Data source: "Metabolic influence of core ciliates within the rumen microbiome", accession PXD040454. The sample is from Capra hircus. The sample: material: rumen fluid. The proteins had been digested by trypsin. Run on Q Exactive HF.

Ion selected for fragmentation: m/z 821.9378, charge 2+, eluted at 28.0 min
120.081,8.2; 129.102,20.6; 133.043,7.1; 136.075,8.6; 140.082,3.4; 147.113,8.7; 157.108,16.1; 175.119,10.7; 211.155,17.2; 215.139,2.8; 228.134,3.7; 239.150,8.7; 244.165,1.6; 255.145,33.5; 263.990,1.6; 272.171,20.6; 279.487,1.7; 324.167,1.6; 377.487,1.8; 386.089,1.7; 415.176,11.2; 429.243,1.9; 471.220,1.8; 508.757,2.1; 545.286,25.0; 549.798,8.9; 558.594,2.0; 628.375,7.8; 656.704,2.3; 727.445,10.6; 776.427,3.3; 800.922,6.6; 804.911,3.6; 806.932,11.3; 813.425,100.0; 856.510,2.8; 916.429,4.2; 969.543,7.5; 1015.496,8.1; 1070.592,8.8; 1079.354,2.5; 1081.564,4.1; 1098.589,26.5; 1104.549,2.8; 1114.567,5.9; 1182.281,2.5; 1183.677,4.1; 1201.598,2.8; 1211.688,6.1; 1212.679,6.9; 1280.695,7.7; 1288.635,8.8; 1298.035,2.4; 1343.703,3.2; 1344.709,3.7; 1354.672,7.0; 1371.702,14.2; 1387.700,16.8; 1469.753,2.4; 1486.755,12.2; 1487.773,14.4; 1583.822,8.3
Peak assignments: y1 = 175.119, y2 = 272.171, y4 = 545.286, y7 = 916.429, y8 = 1015.496, y9 = 1114.567, y10 = 1201.598, y11 = 1288.635, y12 = 1387.700, y13 = 1486.755, b6 = 628.375, b7 = 727.445, b9 = 969.543, b10 = 1098.589, b10^2 = 549.798, b12 = 1371.702, y1-H2O = 157.108, y2-NH3 = 255.145, y3-NH3 = 415.176, y13-NH3 = 1469.753, b2-NH3 = 239.150, b10-NH3 = 1081.564, b12-NH3 = 1354.672, a10 = 1070.592, a12 = 1343.703, precursor-NH3^2 = 813.425, int. VQ = 228.134, int. VQNE = 471.220, C(cam) immonium = 133.043, a12 isotope = 1344.709
Assignment: RVVSSVVQNELC[+57.0215]PR
How sure: firm
Also possible: -
Modifications: carbamidomethylation on C12 | Elemental formula: C68H119N23O22S | Calculated monoisotopic mass: 1641.8621 Da | Error: -0.6 ppm | Matched intensity: 70% | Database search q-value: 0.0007 | Residues the ladder does not order: Q8-N9, L11-C12